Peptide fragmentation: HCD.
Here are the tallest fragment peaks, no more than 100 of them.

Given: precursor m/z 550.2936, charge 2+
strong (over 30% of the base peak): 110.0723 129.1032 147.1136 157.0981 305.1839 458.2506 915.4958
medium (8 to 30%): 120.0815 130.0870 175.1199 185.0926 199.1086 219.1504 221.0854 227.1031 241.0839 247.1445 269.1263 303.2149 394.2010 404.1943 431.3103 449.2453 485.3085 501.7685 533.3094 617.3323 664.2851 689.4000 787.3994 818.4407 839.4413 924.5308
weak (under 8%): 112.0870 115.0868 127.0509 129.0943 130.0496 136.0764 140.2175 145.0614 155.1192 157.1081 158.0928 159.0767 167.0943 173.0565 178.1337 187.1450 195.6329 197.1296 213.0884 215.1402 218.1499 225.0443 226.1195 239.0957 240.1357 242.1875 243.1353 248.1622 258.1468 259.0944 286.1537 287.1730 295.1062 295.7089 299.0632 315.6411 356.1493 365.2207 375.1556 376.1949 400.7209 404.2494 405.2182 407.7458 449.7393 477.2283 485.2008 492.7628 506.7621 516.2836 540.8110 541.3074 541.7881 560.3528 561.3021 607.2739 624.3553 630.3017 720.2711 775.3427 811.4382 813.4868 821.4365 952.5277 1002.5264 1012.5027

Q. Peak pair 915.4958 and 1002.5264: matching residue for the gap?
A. The two peaks differ by 87.0306; this matches serine (S), residue mass 87.0320.

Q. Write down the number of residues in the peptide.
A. 9 residues.

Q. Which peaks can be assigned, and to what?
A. y1 (147.11) | y2 (303.21) | y3 (431.31) | y4 (560.35) | y5 (689.40) | y6 (818.44) | y7 (915.50) | y7++ (458.25) | y8 (1002.53) | y8++ (501.77) | b2 (185.09) | y1-H2O (129.10) | y1-NH3 (130.09) | y6-H2O++ (400.72) | y7-H2O++ (449.25) | y7-NH3++ (449.74) | y8-H2O++ (492.76) | a2 (157.10) | PEE internal (356.15) | immonium R-NH3 (112.09)

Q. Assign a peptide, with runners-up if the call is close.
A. PSPEEEKRK
Certainty: firm, 99%
Alternative assignments: nothing close

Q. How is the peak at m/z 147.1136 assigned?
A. The annotation at m/z 147.1136 is y1, which stands for the last residue (K), charge 1+.

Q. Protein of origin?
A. Small ribosomal subunit protein eS27 (RPS27, P42677), residues 10 to 18.

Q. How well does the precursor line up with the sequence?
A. The error is +5.2 ppm relative to the theoretical m/z of 550.2907.

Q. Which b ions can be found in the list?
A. b2.